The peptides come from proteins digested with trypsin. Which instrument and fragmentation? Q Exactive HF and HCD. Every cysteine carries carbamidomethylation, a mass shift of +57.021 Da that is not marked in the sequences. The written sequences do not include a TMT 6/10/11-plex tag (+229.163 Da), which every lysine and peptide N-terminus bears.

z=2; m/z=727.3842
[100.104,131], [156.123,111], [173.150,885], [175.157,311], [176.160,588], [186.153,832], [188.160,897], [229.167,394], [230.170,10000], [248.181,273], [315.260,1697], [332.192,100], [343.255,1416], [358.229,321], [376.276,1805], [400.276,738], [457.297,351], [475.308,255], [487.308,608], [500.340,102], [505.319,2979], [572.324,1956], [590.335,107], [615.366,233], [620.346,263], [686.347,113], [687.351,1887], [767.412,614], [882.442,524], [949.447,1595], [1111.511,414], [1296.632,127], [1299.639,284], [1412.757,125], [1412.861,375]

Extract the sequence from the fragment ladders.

The precursor, m/z 727.3842 with charge state 2+, has neutral mass 1452.754 Da.

Take water plus a proton (19.018) as the start and read the y series from the C-terminus:
y1 376.276: +357.258 = K(+229.16)
y2 505.319: +129.043 = E
y3 620.346: +115.027 = D
y4 767.412: +147.066 = F
y5 882.442: +115.030 = D
y(n) 1111.511: +229.069 = maybe D + N; order not shown
Interval from the last y ion to the full peptide (MH+): 342.25 = L/I with the terminal +229.16

b ions, from the N-terminus, starting at a proton (1.007):
b1 343.255: +342.248 = L/I with the terminal +229.16
b2 400.276: +57.021 = G
b3 457.297: +57.021 = G
b4 572.324: +115.027 = D
b5 687.351: +115.027 = D
b7 949.447: +262.096 = maybe D + F, or M + M; order not shown
Remainder from the last b ion to MH+ minus water: 486.30 = maybe E + K(+229.16); order not shown

The peptide in the match is LGGDDFDEK, at 1452.750 Da by calculation. The steps do not tell L from I, so the letters chosen there are not shown by the ladders.

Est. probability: 99%
Interpreted peaks: tag ion = 230.170; a1 = 315.260; b1 = 343.255; y1 = 376.276; b2 = 400.276; b3 = 457.297; y2-H2O = 487.308; y2 = 505.319; b4 = 572.324; y3 = 620.346; b5 = 687.351; y4 = 767.412; y5 = 882.442; b7 = 949.447; y8 = 1111.511